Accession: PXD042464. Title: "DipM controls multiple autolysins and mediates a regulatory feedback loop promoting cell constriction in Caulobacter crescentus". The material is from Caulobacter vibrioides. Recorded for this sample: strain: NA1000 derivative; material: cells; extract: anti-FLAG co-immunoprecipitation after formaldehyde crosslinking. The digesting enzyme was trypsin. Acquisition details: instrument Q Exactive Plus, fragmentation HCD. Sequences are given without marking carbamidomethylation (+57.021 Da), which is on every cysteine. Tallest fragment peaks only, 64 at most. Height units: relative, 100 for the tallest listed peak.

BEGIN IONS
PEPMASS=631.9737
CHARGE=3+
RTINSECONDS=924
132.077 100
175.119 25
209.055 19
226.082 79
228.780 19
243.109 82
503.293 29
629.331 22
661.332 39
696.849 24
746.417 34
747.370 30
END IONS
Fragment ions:
- 175.119: y1 +R
- 503.293: y4 +SLQ
- 746.417: y6 +KD
- 661.332: y12(2+)
- 696.849: y13(2+) +A
- 747.370: y14(2+) +T
- 243.109: b2 +NQ
- 629.331: y12-CH4SO(2+)
- 226.082: b2-NH3
What it could be: {"NQSATAGSM[Oxidation]NAVKDSLQR": "fairly confident"}
Molecular formula: C74H128N26O30S; Calculated mass: 1892.9010 Da; Error: -0.9 ppm; Bonds covered: 7 of 17; Organism: Caulobacter vibrioides